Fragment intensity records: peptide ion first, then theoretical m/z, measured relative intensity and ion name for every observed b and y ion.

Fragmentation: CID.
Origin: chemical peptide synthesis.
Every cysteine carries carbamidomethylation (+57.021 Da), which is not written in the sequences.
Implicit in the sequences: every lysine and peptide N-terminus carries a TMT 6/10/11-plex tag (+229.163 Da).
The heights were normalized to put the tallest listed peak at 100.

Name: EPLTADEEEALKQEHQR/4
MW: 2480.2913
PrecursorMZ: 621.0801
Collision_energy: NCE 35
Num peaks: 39
220.622 4 y3(2+)
303.178 12 y2
349.172 5 y5(2+)
352.203 5 y6(3+)
359.213 32 b1
389.898 7 y7(3+)
413.577 17 y8(3+)
440.236 29 y3
456.266 38 b2
499.605 23 y10(3+)
527.801 63 y6(2+)
542.620 51 y11(3+)
569.350 89 b3
580.962 35 y12(3+)
584.343 73 y7(2+)
604.641 64 y13(3+)
670.397 55 b4
676.018 8 y15(3+)
684.383 100 y9(2+)
697.338 35 y5
708.369 7 y16(3+)
727.048 22 b15(3+)
741.434 51 b5
748.905 93 y10(2+)
769.734 22 b16(3+)
813.426 58 y11(2+)
856.461 43 b6
870.939 87 y12(2+)
892.988 17 b12(2+)
906.458 40 y13(2+)
956.982 11 y14(2+)
985.504 18 b7
1013.524 3 y15(2+)
1021.538 4 b14(2+)
1062.050 1 y16(2+)
1114.547 7 b8
1154.097 2 b16(2+)
1243.589 2 b9
1314.626 2 b10

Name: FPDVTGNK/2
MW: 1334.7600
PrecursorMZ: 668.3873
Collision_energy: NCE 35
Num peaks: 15
376.276 7 y1
377.239 48 b1
474.291 2 b2
480.272 4 y7(2+)
490.319 4 y2
547.340 14 y3
589.318 66 b3
648.388 17 y4
688.387 6 b4
747.456 63 y5
789.434 4 b5
846.456 2 b6
862.483 3 y6
959.536 100 y7
960.499 60 b7

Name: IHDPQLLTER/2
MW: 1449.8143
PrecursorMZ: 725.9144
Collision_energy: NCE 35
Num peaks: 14
343.254 7 b1
410.729 2 b5(2+)
467.271 1 b6(2+)
480.313 4 b2
523.813 1 b7(2+)
595.340 78 b3
692.393 7 b4
820.451 1 b5
856.489 100 y7
933.536 1 b6
971.516 4 y8
1046.620 2 b7
1108.575 12 y9
1276.710 3 b9

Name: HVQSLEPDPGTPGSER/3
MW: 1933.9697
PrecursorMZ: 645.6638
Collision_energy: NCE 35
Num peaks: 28
273.138 1 y5(2+)
297.682 3 b3(2+)
341.198 7 b4(2+)
367.229 2 b1
397.740 6 b5(2+)
400.698 21 y8(2+)
448.215 8 y4
462.261 98 b6(2+)
466.298 3 b2
506.738 100 y10(2+)
510.787 3 b7(2+)
545.268 17 y5
568.301 16 b8(2+)
571.260 7 y11(2+)
594.356 5 b3
616.827 1 b9(2+)
627.802 2 y12(2+)
671.318 1 y13(2+)
681.388 3 b4
695.862 9 b11(2+)
703.337 2 y7
794.472 6 b5
800.390 26 y8
915.417 2 y9
923.515 51 b6
1012.469 38 y10
1135.594 5 b8
1141.512 3 y11

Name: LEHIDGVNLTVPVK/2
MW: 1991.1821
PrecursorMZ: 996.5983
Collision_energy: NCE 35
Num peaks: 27
343.254 3 b1
376.276 20 y1
472.297 12 b2
475.344 2 y2
554.303 4 b8(2+)
572.397 100 y3
609.356 15 b3
671.465 13 y4
722.440 13 b4
760.954 2 y12(2+)
772.513 9 y5
825.475 1 y13(2+)
837.467 62 b5
885.597 6 y6
894.488 10 b6
999.640 1 y7
1098.708 2 y8
1107.600 8 b8
1155.730 36 y9
1220.684 12 b9
1270.757 12 y10
1321.731 7 b10
1383.841 5 y11
1420.800 27 b11
1520.900 5 y12
1616.921 7 b13
1649.942 2 y13